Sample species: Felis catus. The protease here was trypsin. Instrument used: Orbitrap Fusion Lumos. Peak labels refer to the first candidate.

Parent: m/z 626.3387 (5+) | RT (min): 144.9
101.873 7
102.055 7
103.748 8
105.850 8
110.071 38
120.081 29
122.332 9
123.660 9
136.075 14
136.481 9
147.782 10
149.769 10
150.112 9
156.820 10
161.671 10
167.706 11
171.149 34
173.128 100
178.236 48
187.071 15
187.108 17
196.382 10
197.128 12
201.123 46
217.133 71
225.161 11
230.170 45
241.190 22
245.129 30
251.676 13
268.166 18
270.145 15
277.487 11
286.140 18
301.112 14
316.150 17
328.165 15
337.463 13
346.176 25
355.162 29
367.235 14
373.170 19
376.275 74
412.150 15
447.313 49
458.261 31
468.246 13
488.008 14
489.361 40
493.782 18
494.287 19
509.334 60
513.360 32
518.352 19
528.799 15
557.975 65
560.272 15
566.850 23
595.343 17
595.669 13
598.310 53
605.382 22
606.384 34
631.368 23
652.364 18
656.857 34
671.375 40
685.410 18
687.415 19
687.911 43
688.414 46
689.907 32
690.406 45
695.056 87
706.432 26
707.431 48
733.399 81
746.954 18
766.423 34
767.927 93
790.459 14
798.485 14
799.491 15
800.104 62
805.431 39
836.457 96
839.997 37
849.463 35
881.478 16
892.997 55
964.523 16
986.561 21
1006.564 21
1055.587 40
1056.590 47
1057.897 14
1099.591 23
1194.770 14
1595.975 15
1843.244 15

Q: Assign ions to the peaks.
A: a2 = 173.128, y9++ = 836.457, y8++ = 767.927, y14+++ = 695.056, y15+++ = 733.399, y1 = 376.275, internal PF-CO = 217.133, y9+++ = 557.975, y17+++ = 800.104, y4++ = 509.334, y10++ = 892.997, b2 = 201.123, y7++ 13C = 688.414, cleaved tag = 230.170, y7++ = 687.911, y13+++ = 671.375, immonium H = 110.071, y16+++ = 766.423, internal PF = 245.129, immonium F = 120.081, b4-H2O = 355.162, internal PFT = 346.176, y6++ = 631.368, y15++ = 1099.591, y5++ = 566.850, y13++ = 1006.564, b4 = 373.170, internal GIP = 268.166, internal LDG = 286.140, y12+++ = 652.364, b3 = 316.150, y19+++ = 881.478, internal PFTVD = 560.272, internal DA = 187.071, internal PFT-H2O = 328.165, internal DAGG = 301.112, b5-H2O = 468.246, y10+++ = 595.669, immonium E = 102.055

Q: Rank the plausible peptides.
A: {"SLDGIPFTVDAGGLIHC[Carbamidomethyl]IEDFHK[TMT6plex]K[TMT6plex]": 0.99}

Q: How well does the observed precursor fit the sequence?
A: The theoretical value, m/z 626.3388, yields a relative error of -0.2 ppm.